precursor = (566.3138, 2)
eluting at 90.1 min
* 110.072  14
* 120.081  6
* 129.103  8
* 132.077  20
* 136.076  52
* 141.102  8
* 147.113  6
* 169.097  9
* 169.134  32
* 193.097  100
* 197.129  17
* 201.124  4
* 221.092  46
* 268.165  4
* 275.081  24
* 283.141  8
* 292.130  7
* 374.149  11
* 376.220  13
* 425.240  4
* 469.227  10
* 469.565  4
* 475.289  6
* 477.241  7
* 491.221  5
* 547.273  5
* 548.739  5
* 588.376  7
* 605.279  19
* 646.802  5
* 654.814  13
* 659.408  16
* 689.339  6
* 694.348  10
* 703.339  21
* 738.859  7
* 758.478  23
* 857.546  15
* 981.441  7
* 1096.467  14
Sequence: NC(+57.02)VVALVTQK, probability 99%
Modified residues: carbamidomethylation on C2; Elemental formula: C48H86N14O15S; Theoretical neutral mass: 1130.6118 Da; Mass error: +1.1 ppm; Order taken from the database: N1-C2, T8-Q9
Fragment annotation:
129.103  y1-H2O+
147.113  y1+
275.081  b2+
374.149  b3+
376.220  y3+
475.289  y4+
588.376  y5+
659.408  y6+
758.478  y7+
857.546  y8+

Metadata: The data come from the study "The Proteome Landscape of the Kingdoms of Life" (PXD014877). Experimental condition: organism: Gallus gallus; fraction: high-pH fraction 7. Protein cleavage by trypsin. The measurements used Q Exactive as the mass spectrometer and HCD for fragmentation.